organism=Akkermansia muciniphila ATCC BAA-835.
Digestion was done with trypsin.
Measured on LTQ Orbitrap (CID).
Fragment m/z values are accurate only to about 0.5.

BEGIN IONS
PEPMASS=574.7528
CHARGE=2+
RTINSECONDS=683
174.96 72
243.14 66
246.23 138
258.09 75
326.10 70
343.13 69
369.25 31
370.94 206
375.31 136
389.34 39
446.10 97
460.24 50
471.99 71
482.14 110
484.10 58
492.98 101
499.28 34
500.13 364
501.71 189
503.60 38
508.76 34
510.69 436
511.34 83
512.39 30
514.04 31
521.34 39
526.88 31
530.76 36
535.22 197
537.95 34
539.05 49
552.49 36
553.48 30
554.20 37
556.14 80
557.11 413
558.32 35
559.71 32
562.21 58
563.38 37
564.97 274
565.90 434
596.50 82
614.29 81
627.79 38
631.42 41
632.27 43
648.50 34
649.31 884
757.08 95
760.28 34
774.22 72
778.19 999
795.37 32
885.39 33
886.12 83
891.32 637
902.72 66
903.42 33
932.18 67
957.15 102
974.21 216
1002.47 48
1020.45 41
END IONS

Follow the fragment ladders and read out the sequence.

Given a precursor m/z of 574.7528 and a charge of 2+, the neutral mass equals 1147.491 Da.

y ions, from the C-terminus, starting at water plus a proton (19.018):
y1 174.96: +155.94 = R
y2 246.23: +71.27 = A
y3 375.31: +129.08 = E
y4 535.22: +159.91 = C(+57.02)
y5 649.31: +114.09 = N
y6 778.19: +128.88 = E
y7 891.32: +113.13 = L/I
y8 1020.45: +129.13 = E
Last y ion to whole peptide (MH+): 128.05 = tentatively K/Q, or A + G, order unknown

b ions, from the N-terminus, starting at a proton (1.007):
b 258.09: +257.08 = tentatively A + W, or C(+57.02) + P, or E + K/Q, or R + T, order unknown
b 370.94: +112.85 = L/I
b 500.13: +129.19 = E
b 614.29: +114.16 = N
b 774.22: +159.93 = C(+57.02)
b 903.42: +129.20 = E
b 974.21: +70.79 = A
Last b ion to whole peptide (MH+, less water): 156.28 = R

Sequence with mass gaps: (128.05 Da)ELENC(+57.02)EAR. Any L could be I.

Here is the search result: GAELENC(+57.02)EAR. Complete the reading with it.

128.05: GA, 128.059 by calculation
The whole peptide comes to 1147.493 Da, against 1147.491 measured.

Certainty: 99%
Interpreted peaks: y1 at 174.96; y2 at 246.23; b3 at 258.09; a4 at 343.13; b4 at 370.94; y3 at 375.31; y7++ at 446.10; b5-H2O at 482.14; b5 at 500.13; y8-H2O++ at 501.71; y8++ at 510.69; y4 at 535.22; parent-H2O++ at 565.90; b6 at 614.29; y5-NH3 at 632.27; y5 at 649.31; b7-NH3 at 757.08; y6-H2O at 760.28; b7 at 774.22; y6 at 778.19; b8-H2O at 885.39; y7 at 891.32; b8 at 903.42; b9 at 974.21; y8-H2O at 1002.47; y8 at 1020.45